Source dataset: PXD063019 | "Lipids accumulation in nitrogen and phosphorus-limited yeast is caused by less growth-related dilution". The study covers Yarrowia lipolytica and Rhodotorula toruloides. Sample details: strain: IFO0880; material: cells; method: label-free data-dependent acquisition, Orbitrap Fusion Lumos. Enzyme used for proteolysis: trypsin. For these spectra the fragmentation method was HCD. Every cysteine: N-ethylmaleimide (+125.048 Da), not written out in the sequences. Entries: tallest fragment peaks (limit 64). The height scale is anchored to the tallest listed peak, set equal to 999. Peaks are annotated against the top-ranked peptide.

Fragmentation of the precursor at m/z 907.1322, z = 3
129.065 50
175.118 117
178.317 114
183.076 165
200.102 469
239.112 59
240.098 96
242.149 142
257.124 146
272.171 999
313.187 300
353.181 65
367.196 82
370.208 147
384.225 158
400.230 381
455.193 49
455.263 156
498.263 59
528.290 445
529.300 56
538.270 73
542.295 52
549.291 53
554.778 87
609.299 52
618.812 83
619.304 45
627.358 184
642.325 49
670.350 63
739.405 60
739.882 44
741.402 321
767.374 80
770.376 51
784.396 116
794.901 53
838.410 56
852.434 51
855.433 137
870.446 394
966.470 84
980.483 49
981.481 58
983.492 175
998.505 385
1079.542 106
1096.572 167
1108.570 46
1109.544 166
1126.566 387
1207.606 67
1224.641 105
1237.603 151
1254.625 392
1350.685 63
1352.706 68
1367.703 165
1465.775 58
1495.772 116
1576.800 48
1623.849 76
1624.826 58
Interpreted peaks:
- 175.118: y1
- 272.171: y2
- 400.230: y3
- 528.290: y4
- 627.358: y5
- 741.402: y6
- 870.446: y7
- 998.505: y8
- 1126.566: y9
- 1254.625: y10
- 1367.703: y11
- 1495.772: y12
- 1623.849: y13
- 200.102: b2
- 313.187: b3
- 384.225: b4
- 455.263: b5
- 542.295: b6
- 670.350: b7
- 784.396: b8
- 855.433: b9
- 983.492: b10
- 1096.572: b11
- 1224.641: b12
- 1352.706: b13
- 1465.775: b14
- 852.434: y7-18
- 980.483: y8-18
- 981.481: y8-17
- 1109.544: y9-17
- 554.778: y9-18(2+)
- 1237.603: y10-17
- 618.812: y10-18(2+)
- 619.304: y10-17(2+)
- 1350.685: y11-17
- 739.882: y12-17(2+)
- 183.076: b2-17
- 367.196: b4-17
- 767.374: b8-17
- 838.410: b9-17
- 966.470: b10-17
- 1079.542: b11-17
- 1207.606: b12-17
- 1576.800: b15-17
- 242.149: internal-QL
- 257.124: internal-QQ
- 370.208: internal-QLQ
First choice: AQLAASQNAQLQQLQQQENVQQPR
Match confidence: very strong, 99%
Precursor error: -1.8 ppm
Matched intensity: 89%
Backbone bonds with an ion: 22 of 23